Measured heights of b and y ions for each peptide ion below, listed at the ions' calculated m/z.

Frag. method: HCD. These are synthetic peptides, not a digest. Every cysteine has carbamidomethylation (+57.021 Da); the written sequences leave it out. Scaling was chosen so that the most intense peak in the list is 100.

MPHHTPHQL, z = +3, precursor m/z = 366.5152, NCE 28
494.27 : 100.0 y4
483.75 : 80.0 y8^2
435.22 : 79.0 y7^2
732.38 : 78.0 y6
397.22 : 56.0 y3
260.16 : 41.0 y2
595.32 : 24.0 y5
366.16 : 20.0 b3
366.69 : 19.0 y6^2
132.10 : 18.0 y1
869.44 : 13.0 y7
419.69 : 12.0 b7^2
503.22 : 5.0 b4
838.38 : 4.0 b7
229.10 : 3.0 b2

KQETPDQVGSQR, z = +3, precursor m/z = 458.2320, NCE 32
447.23 : 100.0 y4
546.30 : 29.0 y5
487.25 : 22.0 b4
827.39 : 16.0 b7
699.33 : 15.0 b6
390.21 : 7.0 y3
175.12 : 6.0 y1
386.20 : 5.0 b3
674.36 : 4.0 y6
303.18 : 3.0 y2
350.17 : 3.0 b6^2
257.16 : 2.0 b2
789.38 : 2.0 y7
273.65 : 1.0 y5^2
292.66 : 1.0 b5^2
395.20 : 1.0 y7^2
414.20 : 1.0 b7^2
443.72 : 1.0 y8^2

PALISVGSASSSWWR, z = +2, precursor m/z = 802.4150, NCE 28
1023.46 : 100.0 y9
1209.56 : 88.0 y11
282.18 : 86.0 b3
169.10 : 34.0 b2
395.27 : 32.0 b4
1122.53 : 31.0 y10
1322.65 : 27.0 y12
966.44 : 21.0 y8
808.37 : 17.0 y6
482.30 : 16.0 b5
879.41 : 14.0 y7
1435.73 : 8.0 y13
721.34 : 7.0 y5
581.37 : 6.0 b6
175.12 : 4.0 y1
361.20 : 4.0 y2
634.31 : 4.0 y4
547.28 : 3.0 y3
638.39 : 3.0 b7
1506.77 : 3.0 y14
725.42 : 2.0 b8
796.46 : 2.0 b9
605.29 : 1.0 y11^2
718.37 : 1.0 y13^2
883.49 : 1.0 b10

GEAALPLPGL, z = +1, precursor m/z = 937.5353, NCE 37
286.18 : 100.0 y3
258.11 : 37.0 b3
329.15 : 16.0 b4
187.07 : 11.0 b2
539.28 : 7.0 b6
399.26 : 4.0 y4
189.12 : 3.0 y2
442.23 : 2.0 b5
496.31 : 2.0 y5

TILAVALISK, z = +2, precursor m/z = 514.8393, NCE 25
814.54 : 100.0 y8
215.14 : 45.0 b2
701.46 : 31.0 y7
630.42 : 17.0 y6
328.22 : 10.0 b3
531.35 : 9.0 y5
407.77 : 8.0 y8^2
399.26 : 4.0 b4
460.31 : 3.0 y4
234.14 : 2.0 y2
347.23 : 2.0 y3
498.33 : 1.0 b5

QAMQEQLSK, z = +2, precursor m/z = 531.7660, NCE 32
234.14 : 100.0 y2
863.43 : 80.0 y7
604.33 : 79.0 y5
147.11 : 65.0 y1
732.39 : 54.0 y6
347.23 : 43.0 y3
331.14 : 28.0 b3
934.47 : 27.0 y8
200.10 : 23.0 b2
475.29 : 19.0 y4
432.22 : 10.0 y7^2